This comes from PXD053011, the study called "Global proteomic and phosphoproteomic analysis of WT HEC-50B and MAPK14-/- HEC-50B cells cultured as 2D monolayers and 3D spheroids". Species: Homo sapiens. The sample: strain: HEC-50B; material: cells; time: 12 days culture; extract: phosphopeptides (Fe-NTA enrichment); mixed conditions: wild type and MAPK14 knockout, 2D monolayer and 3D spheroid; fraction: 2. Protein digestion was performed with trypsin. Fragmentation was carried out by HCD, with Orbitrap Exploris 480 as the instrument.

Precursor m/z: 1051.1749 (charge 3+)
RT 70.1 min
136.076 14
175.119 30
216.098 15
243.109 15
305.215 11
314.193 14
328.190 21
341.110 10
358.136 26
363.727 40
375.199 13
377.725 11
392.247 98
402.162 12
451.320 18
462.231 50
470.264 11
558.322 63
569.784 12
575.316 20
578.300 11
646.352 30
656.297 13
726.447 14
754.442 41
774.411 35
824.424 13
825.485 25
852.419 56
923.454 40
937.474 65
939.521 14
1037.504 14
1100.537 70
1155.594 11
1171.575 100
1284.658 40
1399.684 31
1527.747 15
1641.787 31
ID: (+304.21)-SPS(+79.97)PVANTDASVNQDIAYYQALSAER 90%
Modifications: a TMTpro tag on the N-terminus and phosphorylation on S3; Molecular formula: C126[13C]7H209N34[15N]2O50P; Calculated monoisotopic mass: 3150.4831 Da; Matched intensity: 86%; Source protein: Nesprin-1 (SYNE1, Q8NF91); Residues: 5881-5906; Neutral mass: 3150.503 Da; Order taken from the database: P2-S3, P4-V5, T8-V12, A24-E25
Explained peaks: 175.12 = y(1) +R, 375.20 = y(3) +AE, 462.23 = y(4) +S, 575.32 = y(5) +L, 646.35 = y(6) +A, 774.41 = y(7) +Q, 937.47 = y(8) +Y, 1100.54 = y(9) +Y, 1171.58 = y(10) +A, 1284.66 = y(11) +I, 1399.68 = y(12) +D, 1527.75 = y(13) +Q, 1641.79 = y(14) +N, 392.25 = b(1) +(+304.21)-S, 656.30 = b(3) +PS(+79.97), 852.42 = b(5) +PV, 923.45 = b(6) +A, 1037.50 = b(7) +N, 558.32 = b(3)-H3PO4, 754.44 = b(5)-H3PO4, 825.49 = b(6)-H3PO4, 939.52 = b(7)-H3PO4, 1155.59 = b(9)-H3PO4, 824.42 = a(5), 216.10 = int NT, 243.11 = int NQ, 358.14 = int NQD, 402.16 = int ANTD, 136.08 = imm(Y), 305.22 = cleaved tag